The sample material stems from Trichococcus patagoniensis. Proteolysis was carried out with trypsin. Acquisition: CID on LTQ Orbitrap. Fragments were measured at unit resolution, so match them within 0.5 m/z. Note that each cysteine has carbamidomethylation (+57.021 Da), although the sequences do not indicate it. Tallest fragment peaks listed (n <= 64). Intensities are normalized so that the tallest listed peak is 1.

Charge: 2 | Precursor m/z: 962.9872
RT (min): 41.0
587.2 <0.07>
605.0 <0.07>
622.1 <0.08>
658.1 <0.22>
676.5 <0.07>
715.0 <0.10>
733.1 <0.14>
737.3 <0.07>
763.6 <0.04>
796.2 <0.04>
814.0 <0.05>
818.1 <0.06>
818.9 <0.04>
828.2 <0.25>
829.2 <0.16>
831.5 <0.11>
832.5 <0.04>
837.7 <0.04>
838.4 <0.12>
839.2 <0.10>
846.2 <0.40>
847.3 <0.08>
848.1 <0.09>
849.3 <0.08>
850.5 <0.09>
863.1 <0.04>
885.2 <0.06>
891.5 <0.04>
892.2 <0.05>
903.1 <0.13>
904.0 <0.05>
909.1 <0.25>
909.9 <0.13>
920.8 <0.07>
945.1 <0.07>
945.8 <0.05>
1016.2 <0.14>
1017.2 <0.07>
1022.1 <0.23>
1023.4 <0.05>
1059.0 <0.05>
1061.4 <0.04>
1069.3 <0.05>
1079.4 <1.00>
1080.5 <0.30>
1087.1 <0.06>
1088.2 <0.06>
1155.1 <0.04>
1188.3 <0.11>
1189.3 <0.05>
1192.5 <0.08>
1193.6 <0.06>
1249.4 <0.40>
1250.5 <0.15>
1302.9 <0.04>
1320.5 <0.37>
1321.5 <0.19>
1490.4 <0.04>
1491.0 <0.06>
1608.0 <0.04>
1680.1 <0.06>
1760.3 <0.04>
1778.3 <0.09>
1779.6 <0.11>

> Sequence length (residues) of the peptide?
Its length is 20 residues.

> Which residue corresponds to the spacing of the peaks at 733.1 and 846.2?
Spacing 113.1 -> leucine or isoleucine (L/I), residue mass 113.1.

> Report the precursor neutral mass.
Mass (neutral) 1923.960 Da, computed as (m/z − 1.00728) × 2.

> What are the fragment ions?
* 622.1 = y6
* 838.4 = y8
* 909.1 = y9
* 1022.1 = y10
* 1079.4 = y11
* 1192.5 = y12
* 1249.4 = y13
* 1320.5 = y14
* 1490.4 = y16
* 796.2 = y17²⁺
* 733.1 = b8
* 846.2 = b9
* 903.1 = b10
* 1016.2 = b11
* 1087.1 = b12
* 1188.3 = b13
* 892.2 = y9-NH3
* 1061.4 = y11-H2O
* 587.2 = b6-H2O
* 658.1 = b7-H2O
* 715.0 = b8-H2O
* 828.2 = b9-H2O
* 885.2 = b10-H2O
* 1069.3 = b12-H2O
* 818.1 = a9
* 829.2 = b9-H2O 13C
* 847.3 = b9 13C
* 904.0 = b10 13C
* 1017.2 = b11 13C
* 1080.5 = y11 13C
* 1189.3 = b13 13C
* 1193.6 = y12 13C
* 1250.5 = y13 13C
* 1321.5 = y14 13C

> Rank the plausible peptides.
MMATGIAGIGLATDSMSAVK
Assignment confidence: very strong, 99%